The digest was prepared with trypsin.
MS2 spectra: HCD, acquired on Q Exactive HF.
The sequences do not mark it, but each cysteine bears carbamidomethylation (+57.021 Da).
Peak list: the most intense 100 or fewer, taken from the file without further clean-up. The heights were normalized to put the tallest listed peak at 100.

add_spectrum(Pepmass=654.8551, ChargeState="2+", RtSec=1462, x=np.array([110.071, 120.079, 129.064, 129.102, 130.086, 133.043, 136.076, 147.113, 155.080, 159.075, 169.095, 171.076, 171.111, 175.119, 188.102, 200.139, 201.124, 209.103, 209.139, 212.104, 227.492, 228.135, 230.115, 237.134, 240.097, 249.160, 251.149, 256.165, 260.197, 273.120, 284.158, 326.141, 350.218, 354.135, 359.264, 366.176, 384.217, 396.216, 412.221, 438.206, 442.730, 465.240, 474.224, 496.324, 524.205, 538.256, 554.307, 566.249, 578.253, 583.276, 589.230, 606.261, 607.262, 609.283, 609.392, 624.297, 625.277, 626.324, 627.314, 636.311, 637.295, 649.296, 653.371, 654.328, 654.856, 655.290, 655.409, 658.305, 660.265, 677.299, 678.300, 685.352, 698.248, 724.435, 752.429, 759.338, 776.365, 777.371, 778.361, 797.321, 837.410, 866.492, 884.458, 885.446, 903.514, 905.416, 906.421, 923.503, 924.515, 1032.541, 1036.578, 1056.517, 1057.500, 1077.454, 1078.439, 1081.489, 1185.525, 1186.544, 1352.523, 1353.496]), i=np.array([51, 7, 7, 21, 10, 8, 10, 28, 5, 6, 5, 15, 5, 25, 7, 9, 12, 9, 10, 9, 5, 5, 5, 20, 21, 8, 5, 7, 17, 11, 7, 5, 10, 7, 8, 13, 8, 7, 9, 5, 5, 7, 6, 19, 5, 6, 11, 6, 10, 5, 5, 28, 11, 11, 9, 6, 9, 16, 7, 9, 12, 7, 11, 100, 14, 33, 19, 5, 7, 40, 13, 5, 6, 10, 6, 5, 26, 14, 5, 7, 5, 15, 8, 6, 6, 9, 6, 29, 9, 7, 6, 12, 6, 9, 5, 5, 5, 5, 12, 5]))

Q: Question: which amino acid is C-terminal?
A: Arginine [R].

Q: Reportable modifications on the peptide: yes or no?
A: No modification to report.

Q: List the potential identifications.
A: {"TGNLGNVVHIER": 0.99}

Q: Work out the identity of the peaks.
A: 175.12 is y1, 554.31 is y4, 752.43 is y6, 866.49 is y7, 923.50 is y8, 1036.58 is y9, 159.08 is b2, 273.12 is b3, 654.86 is parent++, 110.07 is imm(H)

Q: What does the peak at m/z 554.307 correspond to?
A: The peak at m/z 554.307 is the ion y4, which here means the last 4 residues (HIER), charge 1+.

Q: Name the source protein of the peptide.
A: Ribosomal protein eL22-like (RPL22L1, A4FUH0), residues 48 to 59.